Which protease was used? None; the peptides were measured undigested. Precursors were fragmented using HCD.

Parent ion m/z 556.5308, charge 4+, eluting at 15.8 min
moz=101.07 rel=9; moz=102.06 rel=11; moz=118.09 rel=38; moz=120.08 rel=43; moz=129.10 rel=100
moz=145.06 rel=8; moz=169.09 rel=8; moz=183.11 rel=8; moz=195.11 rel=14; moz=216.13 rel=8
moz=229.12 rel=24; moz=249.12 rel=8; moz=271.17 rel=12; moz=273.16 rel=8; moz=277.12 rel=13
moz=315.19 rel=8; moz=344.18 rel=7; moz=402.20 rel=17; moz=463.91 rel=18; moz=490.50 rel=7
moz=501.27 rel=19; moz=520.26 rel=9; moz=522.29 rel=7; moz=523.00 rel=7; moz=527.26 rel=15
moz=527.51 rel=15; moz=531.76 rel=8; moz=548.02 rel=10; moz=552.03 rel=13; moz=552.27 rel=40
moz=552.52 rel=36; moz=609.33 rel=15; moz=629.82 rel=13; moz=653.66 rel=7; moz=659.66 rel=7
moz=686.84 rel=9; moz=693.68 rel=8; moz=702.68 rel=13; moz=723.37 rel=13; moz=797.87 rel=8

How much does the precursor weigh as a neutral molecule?
That works out to 2222.094 Da: (m/z − 1.00728) × 4.

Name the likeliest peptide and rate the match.
SGKEVKGEEKGENQNSKFEV - 0.99

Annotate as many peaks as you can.
118.09: y1
522.29: y4
609.33: y5
723.37: y6
797.87: y14^2
693.68: y18^3
145.06: b2
273.16: b3
402.20: b4
501.27: b5
315.19: b6^2
629.82: b12^2
686.84: b13^2
659.66: b18^3
702.68: b19^3
229.12: y2-18
552.03: parent-18^4
552.27: parent-17^4
216.13: int(SK)
249.12: int(FE-28)
277.12: int(FE)
101.07: immonium Q
102.06: immonium E
120.08: immonium F
552.52: parent-17^4 M+1

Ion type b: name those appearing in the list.
b2, b3, b4, b5, b6, b12, b13, b18 and b19.

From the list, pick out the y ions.
y1, y4, y5, y6, y14 and y18.